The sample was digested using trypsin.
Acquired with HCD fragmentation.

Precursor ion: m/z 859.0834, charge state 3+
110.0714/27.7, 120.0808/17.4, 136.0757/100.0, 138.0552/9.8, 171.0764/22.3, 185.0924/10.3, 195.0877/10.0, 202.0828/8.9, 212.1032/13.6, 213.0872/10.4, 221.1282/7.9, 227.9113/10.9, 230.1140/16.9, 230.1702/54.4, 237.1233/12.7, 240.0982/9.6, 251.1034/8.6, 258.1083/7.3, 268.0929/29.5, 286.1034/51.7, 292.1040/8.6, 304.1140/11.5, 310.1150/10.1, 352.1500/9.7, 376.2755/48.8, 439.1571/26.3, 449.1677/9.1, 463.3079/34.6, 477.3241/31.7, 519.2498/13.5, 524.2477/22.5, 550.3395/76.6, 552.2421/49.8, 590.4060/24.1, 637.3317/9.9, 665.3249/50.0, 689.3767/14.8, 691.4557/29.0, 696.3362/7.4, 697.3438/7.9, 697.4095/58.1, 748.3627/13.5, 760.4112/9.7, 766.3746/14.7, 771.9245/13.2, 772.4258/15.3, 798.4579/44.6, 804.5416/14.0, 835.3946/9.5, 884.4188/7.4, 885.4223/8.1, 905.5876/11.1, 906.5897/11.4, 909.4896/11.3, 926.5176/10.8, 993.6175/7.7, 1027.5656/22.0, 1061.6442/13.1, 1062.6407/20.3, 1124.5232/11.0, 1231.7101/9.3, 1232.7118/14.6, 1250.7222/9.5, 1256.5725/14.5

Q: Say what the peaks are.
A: 376.2755 [y1 +K[TMT6plex]] | 463.3079 [y2 +S] | 550.3395 [y3 +S] | 697.4095 [y4 +F] | 798.4579 [y5 +T] | 926.5176 [y6 +Q] | 1027.5656 [y7 +T] | 195.0877 [b2 +HG] | 310.1150 [b3 +D] | 439.1571 [b4 +E] | 552.2421 [b5 +I] | 665.3249 [b6 +I] | 766.3746 [b7 +T] | 1256.5725 [b12] | 909.4896 [y6-NH3] | 292.1040 [b3-H2O] | 748.3627 [b7-H2O] | 835.3946 [b8-H2O] | 519.2498 [b10-H2O(2+)] | 1124.5232 [b11-H2O] | 524.2477 [a5] | 637.3317 [a6] | 202.0828 [internal SN] | 212.1032 [internal TQ-H2O] | 230.1140 [internal TQ] | 110.0714 [imm H] | 120.0808 [imm F] | 136.0757 [imm Y] | 230.1702 [tag ion]

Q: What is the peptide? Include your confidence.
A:
  HGDEIITSTTSNYETQTFSSK[TMT6plex], probability 99%

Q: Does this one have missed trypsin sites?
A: No site was missed.

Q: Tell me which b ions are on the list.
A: b2, b3, b4, b5, b6, b7 and b12.

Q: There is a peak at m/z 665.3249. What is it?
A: The signal at m/z 665.3249 is annotated b6: the first 6 residues (HGDEII), charge 1+.